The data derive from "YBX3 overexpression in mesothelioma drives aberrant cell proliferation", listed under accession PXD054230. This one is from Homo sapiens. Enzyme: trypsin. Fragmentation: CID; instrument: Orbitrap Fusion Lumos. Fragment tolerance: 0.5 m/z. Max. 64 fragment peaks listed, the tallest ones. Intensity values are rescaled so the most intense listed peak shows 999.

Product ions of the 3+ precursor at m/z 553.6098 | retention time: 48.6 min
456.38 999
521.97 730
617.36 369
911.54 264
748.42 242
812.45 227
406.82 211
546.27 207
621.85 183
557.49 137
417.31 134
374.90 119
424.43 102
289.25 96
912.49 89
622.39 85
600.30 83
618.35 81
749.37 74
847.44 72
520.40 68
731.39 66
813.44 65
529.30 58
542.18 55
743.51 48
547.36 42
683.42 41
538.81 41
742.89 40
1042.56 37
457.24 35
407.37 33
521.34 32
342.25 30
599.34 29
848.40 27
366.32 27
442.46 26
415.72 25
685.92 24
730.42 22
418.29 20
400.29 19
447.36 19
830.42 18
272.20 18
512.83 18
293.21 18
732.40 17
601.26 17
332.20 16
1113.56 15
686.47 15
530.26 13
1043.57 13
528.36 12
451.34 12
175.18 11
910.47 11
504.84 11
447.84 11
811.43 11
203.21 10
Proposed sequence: [+304.2071]-SQYEVMAEQNR (prob. 99%)
Chemical formula: C63[13C]7H112N18[15N]2O24S
Error: +1.3 ppm
Explained intensity: 89%
Source protein: Keratin, type I cytoskeletal 19 (KRT19, P08727)
Location: 254-264
Species: Homo sapiens
Measured neutral mass: 1657.808 Da
Residues the ladder does not order: S1-Q2
Explained peaks: 456.38 -> b5 2+, 521.97 -> b6 2+, 617.36 -> y5, 911.54 -> b5, 748.42 -> y6, 812.45 -> b4, 406.82 -> b4 2+, 546.27 -> y4, 621.85 -> b8 2+, 557.49 -> b7 2+, 417.31 -> y3, 374.90 -> y6 2+, 424.43 -> y7 2+, 289.25 -> y2, 912.49 -> b5 isotope, 600.30 -> y5-NH3, 618.35 -> y5 isotope, 749.37 -> y6 isotope, 847.44 -> y7, 520.40 -> b2, 731.39 -> y6-NH3, 813.44 -> b4 isotope, 529.30 -> y4-NH3, 547.36 -> y4 isotope, 683.42 -> b3, 742.89 -> b10 2+, 1042.56 -> b6, 521.34 -> b2 isotope, 599.34 -> y5-H2O, 848.40 -> y7 isotope, 685.92 -> b9 2+, 730.42 -> y6-H2O, 418.29 -> y3 isotope, 732.40 -> y6-NH3 isotope, 601.26 -> y5-NH3 isotope, 1113.56 -> b7, 530.26 -> y4-NH3 isotope, 1043.57 -> b6 isotope